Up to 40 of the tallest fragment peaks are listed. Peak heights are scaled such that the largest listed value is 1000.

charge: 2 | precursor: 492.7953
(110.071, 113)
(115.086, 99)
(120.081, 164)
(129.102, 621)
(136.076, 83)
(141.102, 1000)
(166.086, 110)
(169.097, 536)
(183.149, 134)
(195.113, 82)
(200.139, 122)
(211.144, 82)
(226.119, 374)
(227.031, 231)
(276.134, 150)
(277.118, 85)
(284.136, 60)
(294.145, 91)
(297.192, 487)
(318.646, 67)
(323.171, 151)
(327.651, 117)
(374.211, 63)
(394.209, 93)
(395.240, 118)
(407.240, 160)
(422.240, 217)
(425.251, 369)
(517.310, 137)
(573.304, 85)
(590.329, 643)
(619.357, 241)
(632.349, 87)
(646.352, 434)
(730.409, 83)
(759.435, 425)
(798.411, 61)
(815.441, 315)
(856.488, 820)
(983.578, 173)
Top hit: KPLEASRAL (confident, 99%)
Modifications: none
Mass error: -0.3 ppm
Explained intensity: 19%
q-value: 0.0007
Observed mass: 983.576 Da
Order not fixed by the main ion series: A5-L9
What each peak is:
* 517.310 = y5
* 646.352 = y6
* 759.435 = y7
* 856.488 = y8

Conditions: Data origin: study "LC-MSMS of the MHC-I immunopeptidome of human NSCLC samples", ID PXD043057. The sample derives from Homo sapiens. Conditions of this sample: material: lung tumor tissue; clinical group: non-small cell lung carcinoma; extract: MHC class I immunoprecipitation (W6/32), eluted peptides. The experiment did not involve protease digestion of the sample. Instrument used: orbitrap.